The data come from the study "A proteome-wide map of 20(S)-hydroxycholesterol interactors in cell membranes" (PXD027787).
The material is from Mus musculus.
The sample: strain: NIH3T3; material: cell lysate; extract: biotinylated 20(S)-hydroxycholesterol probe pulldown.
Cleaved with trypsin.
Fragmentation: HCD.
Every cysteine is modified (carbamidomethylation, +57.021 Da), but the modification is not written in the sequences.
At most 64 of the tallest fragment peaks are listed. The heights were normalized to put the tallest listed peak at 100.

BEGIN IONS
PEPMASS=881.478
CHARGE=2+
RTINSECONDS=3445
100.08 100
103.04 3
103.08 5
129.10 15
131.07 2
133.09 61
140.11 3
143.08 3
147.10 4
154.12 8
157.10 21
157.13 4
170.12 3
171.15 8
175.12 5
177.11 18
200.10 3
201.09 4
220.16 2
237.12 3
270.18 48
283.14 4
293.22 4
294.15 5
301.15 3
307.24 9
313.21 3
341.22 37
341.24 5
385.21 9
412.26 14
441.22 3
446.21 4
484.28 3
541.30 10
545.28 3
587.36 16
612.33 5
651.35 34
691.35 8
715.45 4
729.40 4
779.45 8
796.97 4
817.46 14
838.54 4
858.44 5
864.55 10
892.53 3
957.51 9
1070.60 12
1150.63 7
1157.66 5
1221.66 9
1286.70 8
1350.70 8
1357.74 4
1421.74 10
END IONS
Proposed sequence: [Carbamyl]-LLAAEAEELKPLFM[Oxidation]K, strong, 90%
Mods: carbamylation on the N-terminus and oxidation on M14 | Chemical formula: C80H132N18O24S | Intensity explained: 44% | Bond coverage: 11 of 14 | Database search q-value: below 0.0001 | Protein match: Sterol O-acyltransferase 1 (Soat1, Q61263) | Residues: 43-57 | Species: Mus musculus | Residues the ladder does not order: P11-L12, M14-K15
Peak labels: 294.15 [y2], 441.22 [y3], 651.35 [y5], 779.45 [y6], 892.53 [y7], 1221.66 [y10], 1350.70 [y11], 1421.74 [y12], 157.10 [b1], 270.18 [b2], 341.22 [b3], 412.26 [b4], 541.30 [b5], 612.33 [b6], 587.36 [y5-CH4SO], 715.45 [y6-CH4SO], 1157.66 [y10-CH4SO], 1286.70 [y11-CH4SO], 1357.74 [y12-CH4SO], 129.10 [a1], 385.21 [int. LAAE]